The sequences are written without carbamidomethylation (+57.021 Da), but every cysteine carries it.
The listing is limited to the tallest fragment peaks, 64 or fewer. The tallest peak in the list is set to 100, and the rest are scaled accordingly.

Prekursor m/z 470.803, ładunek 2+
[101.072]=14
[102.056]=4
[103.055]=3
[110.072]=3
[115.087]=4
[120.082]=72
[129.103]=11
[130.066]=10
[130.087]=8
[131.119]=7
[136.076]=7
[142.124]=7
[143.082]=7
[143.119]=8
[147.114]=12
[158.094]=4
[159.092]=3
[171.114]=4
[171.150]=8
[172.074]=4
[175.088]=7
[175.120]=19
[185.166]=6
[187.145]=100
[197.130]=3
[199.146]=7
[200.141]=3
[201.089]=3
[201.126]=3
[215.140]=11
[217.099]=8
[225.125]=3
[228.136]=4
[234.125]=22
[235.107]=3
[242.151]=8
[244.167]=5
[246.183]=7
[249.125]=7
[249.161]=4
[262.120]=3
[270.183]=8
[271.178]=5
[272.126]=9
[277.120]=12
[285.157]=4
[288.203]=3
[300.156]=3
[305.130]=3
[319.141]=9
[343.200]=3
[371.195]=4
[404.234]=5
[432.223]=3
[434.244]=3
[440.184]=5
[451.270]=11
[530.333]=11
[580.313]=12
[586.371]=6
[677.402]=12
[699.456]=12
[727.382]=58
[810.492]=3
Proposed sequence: LQLNILAR
Match confidence: 0.90
Next best: n/a
Mods: none; Formula: C42H77N13O11; Monoisotopic mass: 939.5866 Da; Matched intensity: 12%; Backbone bonds with an ion: 3 of 7; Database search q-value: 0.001; Protein match: Peroxin-3 (PEX3, A0A1D8PE25); Organism: Candida albicans; Residues the ladder does not order: L1-Q2, N4-A7
Fragment matches: {"y1": 175.120, "immonium Q": 101.072, "y6": 699.456, "b4-H2O": 451.270, "b2": 242.151, "y5": 586.371, "y1-NH3": 158.094, "y7-NH3": 810.492, "b2-NH3": 225.125}

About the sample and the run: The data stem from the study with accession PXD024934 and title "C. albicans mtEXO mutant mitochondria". In terms of species, the sample is from Candida albicans. Conditions of this sample: material: isolated mitochondria; extract: FASP trypsin digest. The proteins underwent trypsin digestion. The measurements used LTQ Orbitrap Elite as the mass spectrometer and HCD for fragmentation.